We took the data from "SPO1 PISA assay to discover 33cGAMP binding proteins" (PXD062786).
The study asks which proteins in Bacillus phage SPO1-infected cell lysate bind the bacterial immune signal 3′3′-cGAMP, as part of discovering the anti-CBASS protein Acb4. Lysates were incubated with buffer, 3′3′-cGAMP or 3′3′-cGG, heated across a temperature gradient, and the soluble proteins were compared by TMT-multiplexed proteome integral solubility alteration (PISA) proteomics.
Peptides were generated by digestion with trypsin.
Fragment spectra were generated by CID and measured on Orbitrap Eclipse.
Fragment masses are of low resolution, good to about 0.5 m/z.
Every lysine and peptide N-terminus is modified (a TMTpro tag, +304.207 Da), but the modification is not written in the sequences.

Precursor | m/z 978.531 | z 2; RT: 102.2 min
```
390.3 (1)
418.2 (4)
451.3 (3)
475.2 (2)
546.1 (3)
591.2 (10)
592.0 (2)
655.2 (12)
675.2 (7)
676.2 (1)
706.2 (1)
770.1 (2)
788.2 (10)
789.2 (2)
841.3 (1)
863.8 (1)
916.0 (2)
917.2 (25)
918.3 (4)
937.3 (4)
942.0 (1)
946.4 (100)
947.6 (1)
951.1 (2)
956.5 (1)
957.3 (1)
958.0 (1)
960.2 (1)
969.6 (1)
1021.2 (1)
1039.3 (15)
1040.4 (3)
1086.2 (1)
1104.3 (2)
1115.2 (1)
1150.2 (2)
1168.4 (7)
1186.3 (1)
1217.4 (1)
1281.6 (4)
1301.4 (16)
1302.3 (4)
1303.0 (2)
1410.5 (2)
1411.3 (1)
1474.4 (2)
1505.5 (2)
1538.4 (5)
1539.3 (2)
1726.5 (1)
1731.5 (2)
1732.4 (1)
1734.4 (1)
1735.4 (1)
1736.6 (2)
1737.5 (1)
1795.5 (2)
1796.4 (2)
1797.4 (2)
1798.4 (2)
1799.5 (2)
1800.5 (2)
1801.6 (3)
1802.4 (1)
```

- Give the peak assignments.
  451.3 [y1 +K], 655.2 [y3 +GM(ox)], 1039.3 [y7], 1281.6 [y9 +IE], 1538.4 [y12 +GAE], 418.2 [b1 +L], 546.1 [b3 +GA], 675.2 [b4 +E], 788.2 [b5 +I], 917.2 [b6 +E], 1301.4 [b10], 676.2 [b4+i], 789.2 [b5+i], 918.3 [b6+i], 1040.4 [y7+i], 1302.3 [b10+i], 1539.3 [y12+i]

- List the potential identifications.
  LGAEIEPTADGM(ox)K
Conf.: 99%
Could also be: nothing close